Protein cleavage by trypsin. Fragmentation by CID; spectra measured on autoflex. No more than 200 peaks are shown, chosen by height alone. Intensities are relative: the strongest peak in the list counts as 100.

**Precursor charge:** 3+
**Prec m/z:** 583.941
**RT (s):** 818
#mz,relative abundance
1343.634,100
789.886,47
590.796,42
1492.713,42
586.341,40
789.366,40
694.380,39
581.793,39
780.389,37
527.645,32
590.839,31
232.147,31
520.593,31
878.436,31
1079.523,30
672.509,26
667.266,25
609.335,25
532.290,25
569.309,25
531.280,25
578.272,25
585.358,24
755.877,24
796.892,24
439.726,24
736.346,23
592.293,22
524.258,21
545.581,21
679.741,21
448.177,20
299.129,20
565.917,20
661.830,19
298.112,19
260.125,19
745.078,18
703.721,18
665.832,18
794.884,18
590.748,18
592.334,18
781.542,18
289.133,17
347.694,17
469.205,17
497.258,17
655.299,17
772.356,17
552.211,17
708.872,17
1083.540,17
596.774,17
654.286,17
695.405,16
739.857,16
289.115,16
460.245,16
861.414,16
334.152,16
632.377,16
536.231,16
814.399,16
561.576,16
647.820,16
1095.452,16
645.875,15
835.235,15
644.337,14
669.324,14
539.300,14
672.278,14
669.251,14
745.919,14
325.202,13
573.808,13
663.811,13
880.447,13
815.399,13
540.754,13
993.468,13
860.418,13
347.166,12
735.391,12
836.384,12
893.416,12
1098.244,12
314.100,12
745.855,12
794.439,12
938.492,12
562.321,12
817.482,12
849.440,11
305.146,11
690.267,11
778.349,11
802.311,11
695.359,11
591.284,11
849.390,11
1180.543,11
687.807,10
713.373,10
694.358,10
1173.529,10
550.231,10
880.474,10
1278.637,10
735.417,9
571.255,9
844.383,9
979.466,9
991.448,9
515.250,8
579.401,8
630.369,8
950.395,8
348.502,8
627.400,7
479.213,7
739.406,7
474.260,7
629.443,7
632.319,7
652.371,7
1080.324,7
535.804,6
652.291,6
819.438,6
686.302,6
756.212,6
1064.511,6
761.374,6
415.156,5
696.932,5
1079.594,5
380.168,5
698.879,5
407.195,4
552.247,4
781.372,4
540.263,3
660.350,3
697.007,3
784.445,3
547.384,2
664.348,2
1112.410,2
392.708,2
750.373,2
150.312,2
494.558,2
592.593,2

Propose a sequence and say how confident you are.
TASFYTSNPSPHLN(+0.98)GR
Confidence: probable

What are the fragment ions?
* 347.166 = y3+
* 460.245 = y4+
* 694.358 = y6+
* 878.436 = y8+
* 439.726 = y8++
* 1079.523 = y10+
* 540.263 = y10++
* 590.796 = y11++
* 1343.634 = y12+
* 745.855 = y13++
* 789.366 = y14++
* 260.125 = b3+
* 407.195 = b4+
* 861.414 = y8-NH3+
* 581.793 = y11-H2O++
* 663.811 = y12-NH3++
* 552.247 = b5-H2O+
* 578.272 = precursor-NH3+++
* 469.205 = internal-ASFY
* 532.290 = internal-PSPHL

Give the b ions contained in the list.
b3 and b4.